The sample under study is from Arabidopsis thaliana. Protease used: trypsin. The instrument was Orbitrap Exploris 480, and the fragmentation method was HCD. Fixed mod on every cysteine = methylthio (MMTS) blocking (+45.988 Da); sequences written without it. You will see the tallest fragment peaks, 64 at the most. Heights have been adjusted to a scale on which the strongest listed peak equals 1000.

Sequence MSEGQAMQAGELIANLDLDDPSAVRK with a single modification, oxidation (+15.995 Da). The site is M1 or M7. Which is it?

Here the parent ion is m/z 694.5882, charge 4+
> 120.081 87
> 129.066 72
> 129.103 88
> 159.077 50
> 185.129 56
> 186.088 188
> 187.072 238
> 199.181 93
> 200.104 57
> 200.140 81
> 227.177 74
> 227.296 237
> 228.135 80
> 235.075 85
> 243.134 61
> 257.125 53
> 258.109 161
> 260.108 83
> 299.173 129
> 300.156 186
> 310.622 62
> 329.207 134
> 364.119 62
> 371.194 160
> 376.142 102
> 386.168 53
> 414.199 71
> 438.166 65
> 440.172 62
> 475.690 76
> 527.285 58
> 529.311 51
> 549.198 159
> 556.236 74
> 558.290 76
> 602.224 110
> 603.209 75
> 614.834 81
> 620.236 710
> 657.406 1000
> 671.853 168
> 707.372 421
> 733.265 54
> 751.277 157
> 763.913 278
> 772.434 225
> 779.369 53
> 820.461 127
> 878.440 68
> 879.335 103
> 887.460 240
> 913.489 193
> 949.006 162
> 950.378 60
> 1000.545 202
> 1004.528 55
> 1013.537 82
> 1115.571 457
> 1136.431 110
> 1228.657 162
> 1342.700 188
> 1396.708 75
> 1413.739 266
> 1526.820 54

b2 at 235.075, b5 at 549.198 and b6 at 620.236: consistent with M1, not with M7. Answer: M1 (M(+15.99)SEGQAMQAGELIANLDLDDPSAVRK).

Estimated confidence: 0.99
Fragment annotation: 657.406 y6; 620.236 b6; 1115.571 y10; 707.372 y13++; 763.913 y14++; 1413.739 y13; 887.460 y8; 187.072 int(EG); 772.434 y7; 1000.545 y9; 913.489 y17++; 186.088 int(GQ); 1342.700 y12; 300.156 int(GEL); 671.853 y12++; 1228.657 y11; 949.006 y18++; 258.109 int(AGE); 371.194 int(AGEL); 549.198 b5; 751.277 b7; 329.207 y6++; 299.173 int(IAN); 820.461 y15++; 1136.431 b11; 602.224 b6-H2O; 879.335 b8; 199.181 int(LI-CO); 129.103 y1-H2O; 235.075 b2; 260.108 int(MQ); 614.834 y11++; 200.140 int(NL-CO); 228.135 int(NL); 558.290 y10++; 1396.708 y13-NH3; 603.209 b6-NH3; 556.236 b6-CH4SO; 227.177 int(LI); 129.066 int(AG); 414.199 int(ANLD); 364.119 b3; 243.134 int(EL); 950.378 b9; 200.104 int(QA); 185.129 int(IA); 1004.528 y19-NH3++; 733.265 b7-H2O; 1526.820 y14; 386.168 int(EGQA); 257.125 int(GQA); 159.077 int(SA)